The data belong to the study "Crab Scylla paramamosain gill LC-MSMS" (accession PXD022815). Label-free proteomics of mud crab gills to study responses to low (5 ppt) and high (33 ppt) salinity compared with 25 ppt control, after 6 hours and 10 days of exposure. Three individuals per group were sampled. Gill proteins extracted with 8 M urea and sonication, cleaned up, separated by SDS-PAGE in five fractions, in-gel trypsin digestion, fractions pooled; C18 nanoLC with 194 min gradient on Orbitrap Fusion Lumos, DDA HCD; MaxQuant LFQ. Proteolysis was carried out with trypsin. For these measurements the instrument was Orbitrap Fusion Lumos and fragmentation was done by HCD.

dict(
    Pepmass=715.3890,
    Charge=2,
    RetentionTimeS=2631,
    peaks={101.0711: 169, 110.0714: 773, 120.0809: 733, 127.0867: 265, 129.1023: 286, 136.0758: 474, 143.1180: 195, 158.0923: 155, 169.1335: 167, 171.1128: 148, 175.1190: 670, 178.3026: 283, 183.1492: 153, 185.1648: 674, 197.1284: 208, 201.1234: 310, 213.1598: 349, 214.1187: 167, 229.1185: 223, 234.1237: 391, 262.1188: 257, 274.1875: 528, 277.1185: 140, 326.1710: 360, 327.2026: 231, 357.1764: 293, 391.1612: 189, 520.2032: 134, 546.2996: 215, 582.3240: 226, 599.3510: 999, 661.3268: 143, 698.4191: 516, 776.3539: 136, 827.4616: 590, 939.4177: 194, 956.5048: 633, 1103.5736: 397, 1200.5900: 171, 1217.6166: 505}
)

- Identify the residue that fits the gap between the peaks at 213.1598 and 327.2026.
  The interval measures 114.0428 and matches asparagine (N), residue mass 114.0429.

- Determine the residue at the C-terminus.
  R, arginine.

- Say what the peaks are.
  [(175.1190, "y1+ +R"), (274.1875, "y2+ +V"), (599.3510, "y5+ +PVE"), (698.4191, "y6+ +V"), (827.4616, "y7+ +E"), (956.5048, "y8+ +E"), (1103.5736, "y9+ +F"), (1217.6166, "y10+ +N"), (213.1598, "b2+ +IV"), (327.2026, "b3+ +N"), (158.0923, "y1-NH3+"), (582.3240, "y5-NH3+"), (1200.5900, "y10-NH3+"), (185.1648, "a2+"), (169.1335, "internal VP-CO"), (197.1284, "internal VP"), (201.1234, "internal EV-CO"), (214.1187, "internal VN"), (229.1185, "internal EV"), (234.1237, "internal NF-CO"), (262.1188, "internal NF"), (277.1185, "internal FE"), (326.1710, "internal EVP"), (391.1612, "internal NFE"), (520.2032, "internal NFEE"), (120.0809, "immonium F")]

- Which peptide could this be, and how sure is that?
  - IVNFEEVPVEVR (prob. 0.99)